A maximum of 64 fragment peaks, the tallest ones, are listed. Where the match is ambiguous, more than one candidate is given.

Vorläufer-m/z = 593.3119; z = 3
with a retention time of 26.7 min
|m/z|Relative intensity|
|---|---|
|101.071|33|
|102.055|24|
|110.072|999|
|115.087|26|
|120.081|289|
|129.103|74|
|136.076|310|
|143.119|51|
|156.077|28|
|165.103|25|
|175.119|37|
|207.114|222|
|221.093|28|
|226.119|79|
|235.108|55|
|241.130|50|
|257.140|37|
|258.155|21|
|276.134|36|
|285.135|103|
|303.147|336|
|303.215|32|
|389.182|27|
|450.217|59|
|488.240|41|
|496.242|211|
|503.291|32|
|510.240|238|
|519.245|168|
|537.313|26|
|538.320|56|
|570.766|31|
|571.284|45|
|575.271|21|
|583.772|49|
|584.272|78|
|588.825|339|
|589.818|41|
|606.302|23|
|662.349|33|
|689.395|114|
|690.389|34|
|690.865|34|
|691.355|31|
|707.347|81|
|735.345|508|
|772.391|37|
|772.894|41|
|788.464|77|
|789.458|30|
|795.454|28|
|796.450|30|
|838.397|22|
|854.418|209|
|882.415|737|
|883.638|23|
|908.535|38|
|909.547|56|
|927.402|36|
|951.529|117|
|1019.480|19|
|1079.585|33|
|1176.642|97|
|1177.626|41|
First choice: AYYGFPQYVSVAEKR
Estimated probability: 90%
Close rivals: none in contention
Mods: none; Formula: C84H120N20O23; Theoretical neutral mass: 1776.8835 Da; Precursor error: +17.1 ppm; Intensity explained: 29%; Taxon: Acididesulfobacillus acetoxydans; Measured neutral mass: 1776.914 Da; Order taken from the database: A1-Y2, S10-V11, A12-E13
Peak annotations: 175.119 = y1, 303.215 = y2, 503.291 = y4, 689.395 = y6, 788.464 = y7, 951.529 = y8, 1079.585 = y9, 1176.642 = y10, 588.825 = y10++, 662.349 = y11++, 690.865 = y12++, 772.391 = y13++, 235.108 = b2, 207.114 = a2, 389.182 = int. PQY, 101.071 = imm. Q, 102.055 = imm. E, 120.081 = imm. F, 136.076 = imm. Y, 772.894 = y13++ iso1

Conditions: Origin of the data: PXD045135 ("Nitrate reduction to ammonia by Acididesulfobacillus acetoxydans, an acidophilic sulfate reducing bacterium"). Biological source: Acididesulfobacillus acetoxydans. The enzyme used for digestion was trypsin. The instrument was Orbitrap Exploris 480, and the fragmentation method was HCD.